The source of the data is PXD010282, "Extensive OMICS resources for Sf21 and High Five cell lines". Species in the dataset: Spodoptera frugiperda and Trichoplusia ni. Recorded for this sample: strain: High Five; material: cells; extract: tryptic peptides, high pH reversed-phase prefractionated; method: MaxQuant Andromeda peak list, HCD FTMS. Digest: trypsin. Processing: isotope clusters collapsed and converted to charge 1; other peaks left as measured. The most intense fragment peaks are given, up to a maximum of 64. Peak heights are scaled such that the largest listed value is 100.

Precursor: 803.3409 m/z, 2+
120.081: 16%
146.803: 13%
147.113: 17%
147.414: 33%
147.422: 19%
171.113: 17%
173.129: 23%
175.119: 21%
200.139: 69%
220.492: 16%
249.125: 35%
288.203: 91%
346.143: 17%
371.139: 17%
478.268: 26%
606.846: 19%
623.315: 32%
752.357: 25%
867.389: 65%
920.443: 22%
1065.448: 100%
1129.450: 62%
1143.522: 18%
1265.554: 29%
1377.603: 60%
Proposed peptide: EFSLDM(ox)DEGYDLR
Posterior probability: 0.99
Formula: C68H100N16O27S
Calculated monoisotopic mass: 1604.6665 Da
Precursor error: +0.5 ppm
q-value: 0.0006
Measured neutral mass: 1604.667 Da
Order not shown by the fragments: E1-L4, D5-M6, G9-D11
Matched peaks: imm(F) at 120.081, y1 at 175.119, a2 at 249.125, y2 at 288.203, b3-H2O at 346.143, y5 at 623.315, y6 at 752.357, y7 at 867.389, y9-CH4SO at 1065.448, y9 at 1129.450